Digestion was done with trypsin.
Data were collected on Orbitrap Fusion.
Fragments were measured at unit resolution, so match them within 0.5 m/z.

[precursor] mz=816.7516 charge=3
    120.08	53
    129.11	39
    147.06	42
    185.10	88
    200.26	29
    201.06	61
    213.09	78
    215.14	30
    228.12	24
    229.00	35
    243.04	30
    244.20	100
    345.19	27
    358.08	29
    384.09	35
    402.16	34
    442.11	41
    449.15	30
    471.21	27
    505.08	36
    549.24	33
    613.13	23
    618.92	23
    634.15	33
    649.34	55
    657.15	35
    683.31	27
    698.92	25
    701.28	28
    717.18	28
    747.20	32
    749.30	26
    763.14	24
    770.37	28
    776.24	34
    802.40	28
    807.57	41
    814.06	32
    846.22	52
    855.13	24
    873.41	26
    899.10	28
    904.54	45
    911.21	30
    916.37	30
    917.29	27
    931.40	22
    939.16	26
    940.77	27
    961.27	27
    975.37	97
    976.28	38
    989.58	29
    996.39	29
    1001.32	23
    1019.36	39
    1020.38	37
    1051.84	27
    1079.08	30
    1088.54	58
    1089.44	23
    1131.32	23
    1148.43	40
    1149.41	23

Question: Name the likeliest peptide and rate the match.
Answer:
1) IVEPMFEEIVLEDQNLFGTPK (99%)

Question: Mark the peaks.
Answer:
- 120.08: immonium F
- 129.11: y1-H2O
- 147.06: y1
- 185.10: a2
- 213.09: b2
- 244.20: y2
- 345.19: y3
- 402.16: y4
- 549.24: y5
- 717.18: b6
- 776.24: y7
- 802.40: y14++
- 846.22: b7
- 904.54: y8
- 975.37: b8
- 976.28: b8 M+1
- 996.39: y17-H2O++
- 1019.36: y9
- 1088.54: b9
- 1089.44: b9 M+1
- 1148.43: y10
- 1149.41: y10 M+1

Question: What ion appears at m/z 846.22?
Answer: The peak at m/z 846.22 is the ion b7, which here means the first 7 residues (IVEPMFE), charge 1+.

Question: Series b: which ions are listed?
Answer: b2, b6, b7, b8 and b9.